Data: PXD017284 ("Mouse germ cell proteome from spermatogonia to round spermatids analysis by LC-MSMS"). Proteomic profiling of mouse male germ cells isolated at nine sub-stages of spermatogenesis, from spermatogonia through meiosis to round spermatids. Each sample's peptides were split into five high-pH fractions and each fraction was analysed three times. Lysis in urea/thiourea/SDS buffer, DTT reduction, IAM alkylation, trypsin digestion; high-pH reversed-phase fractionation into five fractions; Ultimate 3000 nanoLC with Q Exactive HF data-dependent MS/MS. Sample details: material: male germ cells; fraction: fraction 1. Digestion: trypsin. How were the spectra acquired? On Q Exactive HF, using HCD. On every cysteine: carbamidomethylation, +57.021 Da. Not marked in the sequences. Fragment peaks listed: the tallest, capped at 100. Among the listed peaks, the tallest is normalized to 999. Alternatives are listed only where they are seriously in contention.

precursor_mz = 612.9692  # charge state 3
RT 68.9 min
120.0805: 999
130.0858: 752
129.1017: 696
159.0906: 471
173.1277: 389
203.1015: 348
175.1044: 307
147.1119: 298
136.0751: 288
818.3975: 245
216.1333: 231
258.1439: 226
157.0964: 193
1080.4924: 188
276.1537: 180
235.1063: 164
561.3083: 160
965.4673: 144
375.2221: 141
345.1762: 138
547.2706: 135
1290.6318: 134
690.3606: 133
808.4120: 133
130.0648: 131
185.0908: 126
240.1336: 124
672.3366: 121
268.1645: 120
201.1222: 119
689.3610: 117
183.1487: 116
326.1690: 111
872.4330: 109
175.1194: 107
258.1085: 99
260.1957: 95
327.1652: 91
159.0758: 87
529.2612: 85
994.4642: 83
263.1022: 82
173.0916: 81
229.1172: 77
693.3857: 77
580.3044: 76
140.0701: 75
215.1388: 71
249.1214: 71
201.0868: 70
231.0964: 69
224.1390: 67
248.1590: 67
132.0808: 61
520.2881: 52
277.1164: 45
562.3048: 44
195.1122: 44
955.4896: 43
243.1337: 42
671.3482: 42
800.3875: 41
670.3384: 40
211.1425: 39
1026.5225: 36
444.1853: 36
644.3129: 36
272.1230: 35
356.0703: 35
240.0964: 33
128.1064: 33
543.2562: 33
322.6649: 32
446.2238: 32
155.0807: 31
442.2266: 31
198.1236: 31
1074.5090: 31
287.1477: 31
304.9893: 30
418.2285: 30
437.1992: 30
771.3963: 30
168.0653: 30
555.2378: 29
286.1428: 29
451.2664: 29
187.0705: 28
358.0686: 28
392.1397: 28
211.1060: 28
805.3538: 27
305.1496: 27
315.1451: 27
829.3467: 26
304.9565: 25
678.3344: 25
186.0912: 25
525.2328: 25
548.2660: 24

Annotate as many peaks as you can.
m/z 147.1119: y1 +K
m/z 276.1537: y2 +E
m/z 375.2221: y3 +V
m/z 689.3610: y5 +QW
m/z 818.3975: y6 +E
m/z 965.4673: y7 +F
m/z 1080.4924: y8 +D
m/z 1290.6318: y10 +PL
m/z 203.1015: b2 +TT
m/z 418.2285: b4 +SK
m/z 547.2706: b5 +E
m/z 322.6649: b6^2 +P
m/z 872.4330: b8 +LD
m/z 129.1017: y1-H2O
m/z 130.0858: y1-NH3
m/z 258.1439: y2-H2O
m/z 671.3482: y5-H2O
m/z 672.3366: y5-NH3
m/z 800.3875: y6-H2O
m/z 185.0908: b2-H2O
m/z 272.1230: b3-H2O
m/z 529.2612: b5-H2O
m/z 175.1044: a2
m/z 183.1487: int PL-CO
m/z 198.1236: int SK-H2O
m/z 201.1222: int LD-CO
m/z 211.1425: int PL
m/z 216.1333: int SK
m/z 229.1172: int LD
m/z 235.1063: int DF-CO
m/z 240.0964: int EQ-H2O
m/z 249.1214: int FE-CO
m/z 258.1085: int EQ
m/z 263.1022: int DF
m/z 277.1164: int FE
m/z 287.1477: int QW-CO
m/z 315.1451: int QW
m/z 326.1690: int PLD
m/z 327.1652: int SKE-H2O
m/z 345.1762: int SKE
m/z 442.2266: int SKEP
m/z 444.1853: int EQW
m/z 446.2238: int TSKE
m/z 543.2562: int EQWV
m/z 120.0805: imm(F)
m/z 159.0906: imm(W)

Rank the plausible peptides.
1. TTSKEPLDFEQWVEK: confident

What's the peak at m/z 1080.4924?
Ion: y8. m/z: 1080.4924. Corresponds to the last 8 residues (DFEQWVEK), charge 1+.

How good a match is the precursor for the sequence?
From the calculated m/z, 612.9720, an error of -4.6 ppm follows.